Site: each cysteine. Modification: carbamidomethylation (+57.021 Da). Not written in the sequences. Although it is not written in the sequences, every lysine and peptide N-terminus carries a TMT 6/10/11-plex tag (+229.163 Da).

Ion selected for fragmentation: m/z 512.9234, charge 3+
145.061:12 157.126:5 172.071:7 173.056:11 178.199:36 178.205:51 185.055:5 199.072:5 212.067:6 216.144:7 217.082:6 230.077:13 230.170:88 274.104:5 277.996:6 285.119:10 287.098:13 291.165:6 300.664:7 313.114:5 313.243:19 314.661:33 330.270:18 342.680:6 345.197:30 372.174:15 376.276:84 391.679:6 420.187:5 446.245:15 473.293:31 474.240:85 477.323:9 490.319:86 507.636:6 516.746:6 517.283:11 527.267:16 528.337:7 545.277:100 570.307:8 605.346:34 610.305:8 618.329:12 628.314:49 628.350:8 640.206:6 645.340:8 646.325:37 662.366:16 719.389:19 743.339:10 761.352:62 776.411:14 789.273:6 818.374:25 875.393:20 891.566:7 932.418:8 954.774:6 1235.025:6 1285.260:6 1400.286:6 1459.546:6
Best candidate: DEATDGGGDNK (99%)
Formula: C56[13C]8H103N15[15N]2O26
Theoretical neutral mass: 1535.7469 Da
Backbone bonds with an ion: 10 of 10
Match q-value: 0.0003
Source protein: Chromodomain-helicase-DNA-binding protein 4 (Chd4, Q6PDQ2)
Measured neutral mass: 1535.748 Da
Residues whose order the peaks leave open: none
Interpreted peaks:
145.061 12 internal DG-CO
157.126 5 n/a
172.071 7 internal GGG
173.056 11 internal DG
178.199 36 n/a
178.205 51 n/a
185.055 5 n/a
199.072 5 internal TD-H2O
212.067 6 n/a
216.144 7 n/a
217.082 6 internal TD
230.077 13 internal DN
230.170 88 cleaved tag
274.104 5 internal TDG
277.996 6 n/a
285.119 10 n/a
287.098 13 internal GDN
291.165 6 n/a
300.664 7 n/a
313.114 5 n/a
313.243 19 n/a
314.661 33 n/a
330.270 18 n/a
342.680 6 n/a
345.197 30 b1
372.174 15 n/a
376.276 84 y1
391.679 6 n/a
420.187 5 n/a
446.245 15 a2
473.293 31 y2-NH3
474.240 85 b2
477.323 9 n/a
490.319 86 y2
507.636 6 n/a
516.746 6 n/a
517.283 11 a3
527.267 16 b3-H2O
528.337 7 n/a
545.277 100 b3
570.307 8 n/a
605.346 34 y3
610.305 8 n/a
618.329 12 a4
628.314 49 b4-H2O
628.350 8 n/a
640.206 6 n/a
645.340 8 y4-NH3
646.325 37 b4
662.366 16 y4
719.389 19 y5
743.339 10 b5-H2O
761.352 62 b5
776.411 14 y6
789.273 6 n/a
818.374 25 b6
875.393 20 b7
891.566 7 n/a
932.418 8 b8
954.774 6 n/a
1235.025 6 n/a
1285.260 6 n/a
1400.286 6 n/a
1459.546 6 n/a

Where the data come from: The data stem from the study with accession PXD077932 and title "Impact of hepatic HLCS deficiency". The sample derives from Mus musculus. The sample: run type: fraction series; material: liver; genotype: Hlcs floxed; time: 24 h fasted; tmt mix: eGFP-injected control and iCre-injected Hlcs liver knockout; fraction: 16. The protein sample was treated with trypsin for digestion. Fragmentation by HCD; spectra measured on Orbitrap Fusion Lumos.